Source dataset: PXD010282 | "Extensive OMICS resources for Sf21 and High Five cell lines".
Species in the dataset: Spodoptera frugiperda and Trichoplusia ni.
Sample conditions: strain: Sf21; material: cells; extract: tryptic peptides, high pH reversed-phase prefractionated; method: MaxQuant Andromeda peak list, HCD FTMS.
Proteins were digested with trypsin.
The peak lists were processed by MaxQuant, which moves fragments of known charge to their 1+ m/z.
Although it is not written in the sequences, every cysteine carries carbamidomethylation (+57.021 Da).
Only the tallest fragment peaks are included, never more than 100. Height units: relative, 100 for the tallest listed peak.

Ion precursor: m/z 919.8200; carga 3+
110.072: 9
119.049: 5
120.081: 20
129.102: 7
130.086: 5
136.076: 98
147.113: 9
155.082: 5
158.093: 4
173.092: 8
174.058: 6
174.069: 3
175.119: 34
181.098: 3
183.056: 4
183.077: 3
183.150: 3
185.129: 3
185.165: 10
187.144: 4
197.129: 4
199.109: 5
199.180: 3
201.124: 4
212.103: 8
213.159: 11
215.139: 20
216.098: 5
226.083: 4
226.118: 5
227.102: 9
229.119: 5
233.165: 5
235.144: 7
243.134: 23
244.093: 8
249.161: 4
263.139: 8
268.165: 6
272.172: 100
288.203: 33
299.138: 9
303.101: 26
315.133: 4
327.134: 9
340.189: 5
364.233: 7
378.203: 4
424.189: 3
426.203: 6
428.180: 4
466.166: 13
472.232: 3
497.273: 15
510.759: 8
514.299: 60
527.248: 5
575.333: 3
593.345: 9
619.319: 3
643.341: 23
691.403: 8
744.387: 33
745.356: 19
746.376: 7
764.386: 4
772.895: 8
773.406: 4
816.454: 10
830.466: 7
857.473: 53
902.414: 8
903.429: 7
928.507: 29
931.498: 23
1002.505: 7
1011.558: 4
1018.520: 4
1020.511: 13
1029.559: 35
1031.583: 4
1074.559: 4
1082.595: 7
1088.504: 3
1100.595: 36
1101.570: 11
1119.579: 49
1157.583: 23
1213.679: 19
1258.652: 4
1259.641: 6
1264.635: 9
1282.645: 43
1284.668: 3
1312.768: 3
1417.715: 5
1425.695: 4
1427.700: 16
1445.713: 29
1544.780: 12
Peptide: ILHQTPNSEVYYVIATALTEPEIR
How sure: 0.99
Share of listed intensity explained: 68%
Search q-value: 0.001
From protein: TBC1 domain family member 9 isoform X1 (LOC118267222, A0A9R0D1P5)
Position in protein: 59-82
Organism: Spodoptera frugiperda
Observed mass: 2756.438 Da
Order not fixed by the main ion series: I1-H3, Q4-T5, P6-E9, P21-E22
Fragment matches: [(175.119, "y1 +R"), (288.203, "y2 +I"), (514.299, "y4 +PE"), (643.341, "y5 +E"), (744.387, "y6 +T"), (857.473, "y7 +L"), (928.507, "y8 +A"), (1029.559, "y9 +T"), (1100.595, "y10 +A"), (1213.679, "y11 +I"), (364.233, "b3 +ILH"), (593.345, "b5 +QT"), (1020.511, "b9"), (510.759, "b9 2+"), (1119.579, "b10 +V"), (1282.645, "b11 +Y"), (1445.713, "b12 +Y"), (1544.780, "b13 +V"), (772.895, "b13 2+"), (158.093, "y1-NH3"), (497.273, "y4-NH3"), (575.333, "b5-H2O"), (1002.505, "b9-H2O"), (1101.570, "b10-H2O"), (1264.635, "b11-H2O"), (1427.700, "b12-H2O"), (199.180, "a2"), (1417.715, "a12"), (155.082, "internal AT-H2O"), (173.092, "internal AT"), (181.098, "internal TP-H2O"), (185.129, "internal IA"), (185.165, "internal VI-CO"), (187.144, "internal LT-CO"), (197.129, "internal LT-H2O"), (199.109, "internal TP"), (201.124, "internal EV-CO"), (212.103, "internal PN"), (213.159, "internal VI"), (215.139, "internal LT"), (227.102, "internal EP"), (229.119, "internal EV"), (235.144, "internal VY-CO"), (243.134, "internal EI"), (263.139, "internal VY"), (299.138, "internal YY-CO"), (327.134, "internal YY"), (340.189, "internal PEI"), (426.203, "internal VYY"), (428.180, "internal PNSE"), (527.248, "internal PNSEV"), (110.072, "immonium H"), (136.076, "immonium Y")]